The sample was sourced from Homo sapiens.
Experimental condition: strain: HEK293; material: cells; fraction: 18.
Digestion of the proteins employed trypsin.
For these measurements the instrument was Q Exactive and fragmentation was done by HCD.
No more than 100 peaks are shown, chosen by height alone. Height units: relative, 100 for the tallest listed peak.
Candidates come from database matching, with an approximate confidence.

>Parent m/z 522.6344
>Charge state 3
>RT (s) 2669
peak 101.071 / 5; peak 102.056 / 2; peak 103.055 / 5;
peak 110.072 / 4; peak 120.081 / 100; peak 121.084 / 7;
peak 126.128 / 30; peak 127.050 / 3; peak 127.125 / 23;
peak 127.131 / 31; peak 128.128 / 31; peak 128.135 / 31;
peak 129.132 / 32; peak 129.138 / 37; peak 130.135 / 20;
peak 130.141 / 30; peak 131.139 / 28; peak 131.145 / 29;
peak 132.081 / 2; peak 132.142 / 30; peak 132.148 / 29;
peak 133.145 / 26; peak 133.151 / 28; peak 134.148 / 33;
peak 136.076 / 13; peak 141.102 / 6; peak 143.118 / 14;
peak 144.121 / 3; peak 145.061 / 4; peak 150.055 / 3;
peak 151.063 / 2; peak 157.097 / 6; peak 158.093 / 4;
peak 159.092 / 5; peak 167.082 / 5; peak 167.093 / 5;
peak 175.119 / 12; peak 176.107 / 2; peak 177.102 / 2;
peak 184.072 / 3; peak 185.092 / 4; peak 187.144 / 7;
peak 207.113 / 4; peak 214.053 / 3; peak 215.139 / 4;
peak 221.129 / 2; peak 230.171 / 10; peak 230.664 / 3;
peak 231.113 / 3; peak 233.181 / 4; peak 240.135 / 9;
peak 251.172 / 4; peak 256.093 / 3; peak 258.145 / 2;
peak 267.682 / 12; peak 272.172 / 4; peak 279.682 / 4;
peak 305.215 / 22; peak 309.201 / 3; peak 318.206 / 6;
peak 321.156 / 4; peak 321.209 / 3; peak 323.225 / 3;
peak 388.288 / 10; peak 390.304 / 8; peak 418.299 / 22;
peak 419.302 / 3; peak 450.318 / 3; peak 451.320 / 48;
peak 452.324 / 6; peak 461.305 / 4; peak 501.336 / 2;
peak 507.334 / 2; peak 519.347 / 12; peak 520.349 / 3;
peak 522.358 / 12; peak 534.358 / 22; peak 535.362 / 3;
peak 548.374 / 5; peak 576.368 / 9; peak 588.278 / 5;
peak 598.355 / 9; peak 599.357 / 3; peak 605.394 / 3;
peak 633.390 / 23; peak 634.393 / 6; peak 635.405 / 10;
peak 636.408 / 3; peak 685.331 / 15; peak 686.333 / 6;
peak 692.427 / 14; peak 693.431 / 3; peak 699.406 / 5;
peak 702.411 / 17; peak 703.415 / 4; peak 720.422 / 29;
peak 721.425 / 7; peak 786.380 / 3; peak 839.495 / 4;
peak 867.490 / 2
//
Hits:
  (tmtpro)-LTGGSFTM(ox)K(tmtpro) - 99%
Error: +2.1 ppm | Cleavages seen: 8 of 8 | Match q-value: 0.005 | Protein's organism: Homo sapiens | Neutral mass: 1564.881 Da | Residues the ladder does not order: none
Ion assignments: 120.081 (imm. F); 451.320 (y1); 129.138 (reporter ion); 134.148 (reporter ion); 129.132 (reporter ion); 128.128 (reporter ion); 128.135 (reporter ion); 127.131 (reporter ion); 132.142 (reporter ion); 126.128 (reporter ion); 130.141 (reporter ion); 132.148 (reporter ion); 131.145 (reporter ion); 720.422 (b5); 131.139 (reporter ion); 133.151 (reporter ion); 133.145 (reporter ion); 127.125 (reporter ion); 633.390 (b4); 418.299 (b1); 534.358 (y2-CH4SO); 305.215 (intact tag); 130.135 (reporter ion); 702.411 (b5-H2O); 692.427 (a5); 519.347 (b2); 635.405 (y3-CH4SO); 598.355 (y2); 576.368 (b3); 390.304 (a1); 121.084 (imm. F+i); 721.425 (b5+i); 634.393 (b4+i); 452.324 (y1+i); 548.374 (a3); 699.406 (y3); 703.415 (b5-H2O+i); 839.495 (a6); 145.061 (internal GS); 127.050 (internal GS-H2O); 535.362 (y2-CH4SO+i); 419.302 (b1+i); 693.431 (a5+i); 636.408 (y3-CH4SO+i); 599.357 (y2+i); 605.394 (a4); 520.349 (b2+i); 501.336 (b2-H2O); 867.490 (b6)